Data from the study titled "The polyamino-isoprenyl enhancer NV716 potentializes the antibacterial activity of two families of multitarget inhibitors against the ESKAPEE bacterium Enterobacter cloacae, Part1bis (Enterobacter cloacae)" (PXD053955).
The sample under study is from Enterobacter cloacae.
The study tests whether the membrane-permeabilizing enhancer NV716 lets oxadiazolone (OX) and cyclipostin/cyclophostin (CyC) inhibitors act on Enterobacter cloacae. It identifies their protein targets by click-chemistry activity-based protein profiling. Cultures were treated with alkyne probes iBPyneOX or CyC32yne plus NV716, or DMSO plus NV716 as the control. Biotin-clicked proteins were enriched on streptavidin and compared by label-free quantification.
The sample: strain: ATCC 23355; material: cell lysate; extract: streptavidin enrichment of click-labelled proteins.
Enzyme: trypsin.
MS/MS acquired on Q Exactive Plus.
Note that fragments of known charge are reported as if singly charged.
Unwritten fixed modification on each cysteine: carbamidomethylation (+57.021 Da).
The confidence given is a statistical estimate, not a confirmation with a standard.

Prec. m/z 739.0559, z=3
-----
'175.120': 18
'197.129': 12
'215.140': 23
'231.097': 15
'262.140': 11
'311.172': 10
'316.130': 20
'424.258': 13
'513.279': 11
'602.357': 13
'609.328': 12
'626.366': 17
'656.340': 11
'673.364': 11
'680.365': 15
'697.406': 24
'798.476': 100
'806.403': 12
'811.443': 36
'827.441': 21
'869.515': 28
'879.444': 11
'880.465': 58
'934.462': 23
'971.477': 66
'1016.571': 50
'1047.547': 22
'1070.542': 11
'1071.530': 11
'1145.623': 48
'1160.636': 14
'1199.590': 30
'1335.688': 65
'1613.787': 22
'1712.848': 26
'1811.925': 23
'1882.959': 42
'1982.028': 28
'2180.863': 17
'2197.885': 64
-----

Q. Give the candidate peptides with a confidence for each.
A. VRQELANCVEFAPVNLLDK (high)

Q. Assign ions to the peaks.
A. 197.129 [PV internal]; 262.140 [y2]; 311.172 [PVN internal]; 424.258 [PVNL internal]; 513.279 [b4]; 602.357 [y5]; 609.328 [b5-NH3]; 626.366 [b5]; 680.365 [b6-NH3]; 697.406 [b6]; 798.476 [y7]; 811.443 [b7]; 869.515 [y8]; 971.477 [b8]; 1016.571 [y9]; 1070.542 [b9]; 1145.623 [y10]; 1199.590 [b10]; 1613.787 [b14]